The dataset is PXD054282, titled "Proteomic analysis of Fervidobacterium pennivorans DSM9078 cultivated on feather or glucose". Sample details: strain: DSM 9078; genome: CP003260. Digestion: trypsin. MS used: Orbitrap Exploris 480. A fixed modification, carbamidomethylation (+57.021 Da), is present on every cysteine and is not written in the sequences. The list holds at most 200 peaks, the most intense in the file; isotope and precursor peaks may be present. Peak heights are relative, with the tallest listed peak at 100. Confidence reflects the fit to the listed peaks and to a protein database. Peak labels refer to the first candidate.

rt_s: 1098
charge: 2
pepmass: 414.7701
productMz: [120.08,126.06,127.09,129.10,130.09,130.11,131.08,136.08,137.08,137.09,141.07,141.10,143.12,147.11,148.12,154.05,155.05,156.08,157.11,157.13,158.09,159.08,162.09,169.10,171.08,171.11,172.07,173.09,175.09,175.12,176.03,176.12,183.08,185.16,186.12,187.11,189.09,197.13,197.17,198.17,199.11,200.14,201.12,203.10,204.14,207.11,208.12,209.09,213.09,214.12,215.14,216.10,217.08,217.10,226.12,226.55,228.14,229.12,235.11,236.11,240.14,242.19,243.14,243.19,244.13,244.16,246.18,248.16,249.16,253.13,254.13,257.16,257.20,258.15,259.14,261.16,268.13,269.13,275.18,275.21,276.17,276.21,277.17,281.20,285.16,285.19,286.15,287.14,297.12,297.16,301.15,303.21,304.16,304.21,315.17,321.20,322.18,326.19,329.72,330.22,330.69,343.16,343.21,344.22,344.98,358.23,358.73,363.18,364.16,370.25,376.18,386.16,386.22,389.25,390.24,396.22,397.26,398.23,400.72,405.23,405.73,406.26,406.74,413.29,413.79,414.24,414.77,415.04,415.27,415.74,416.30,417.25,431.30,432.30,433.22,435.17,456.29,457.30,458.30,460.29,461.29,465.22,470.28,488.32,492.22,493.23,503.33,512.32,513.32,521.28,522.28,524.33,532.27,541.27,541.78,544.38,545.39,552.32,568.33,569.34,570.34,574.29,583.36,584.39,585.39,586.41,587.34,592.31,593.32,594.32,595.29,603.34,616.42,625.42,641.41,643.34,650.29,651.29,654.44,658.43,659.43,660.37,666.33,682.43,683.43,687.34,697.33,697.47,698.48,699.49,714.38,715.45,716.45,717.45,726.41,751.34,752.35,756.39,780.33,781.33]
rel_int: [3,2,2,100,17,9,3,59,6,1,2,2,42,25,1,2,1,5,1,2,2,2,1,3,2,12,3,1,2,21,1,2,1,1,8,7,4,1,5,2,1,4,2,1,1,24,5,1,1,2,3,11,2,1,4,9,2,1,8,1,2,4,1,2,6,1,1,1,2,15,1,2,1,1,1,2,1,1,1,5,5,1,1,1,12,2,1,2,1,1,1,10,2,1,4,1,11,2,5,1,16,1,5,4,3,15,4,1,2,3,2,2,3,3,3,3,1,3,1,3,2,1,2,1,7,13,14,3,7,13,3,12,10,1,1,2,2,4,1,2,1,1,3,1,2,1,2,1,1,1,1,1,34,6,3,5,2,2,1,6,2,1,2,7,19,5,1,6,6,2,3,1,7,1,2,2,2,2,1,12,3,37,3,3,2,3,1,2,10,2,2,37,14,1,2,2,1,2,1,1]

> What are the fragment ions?
y(1) (147.11) | y(2) (246.18) | y(3) (303.21) | y(4) (431.30) | y(5) (544.38) | y(6) (658.43) | y(6)^2 (329.72) | y(7) (715.45) | y(7)^2 (358.23) | b(2) (171.11) | b(3) (285.16) | b(6) (583.36) | b(7) (682.43) | y(1)-H2O (129.10) | y(1)-NH3 (130.09) | y(3)-H2O (285.19) | y(6)-NH3^2 (321.20) | b(3)-NH3 (268.13) | a(2) (143.12) | a(3) (257.16) | y(1)-H2O 13C (130.11) | y(1) 13C (148.12) | y(3) 13C (304.21) | y(6)^2 13C (330.22) | y(7)^2 13C (358.73) | y(4) 13C (432.30) | y(5) 13C (545.39) | y(6) 13C (659.43) | b(7) 13C (683.43) | y(7) 13C (716.45)

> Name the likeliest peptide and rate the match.
LGNIKGVK, secure, 99%

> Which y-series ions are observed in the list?
y1, y2, y3, y4, y5, y6 and y7.

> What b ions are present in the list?
b2, b3, b6 and b7.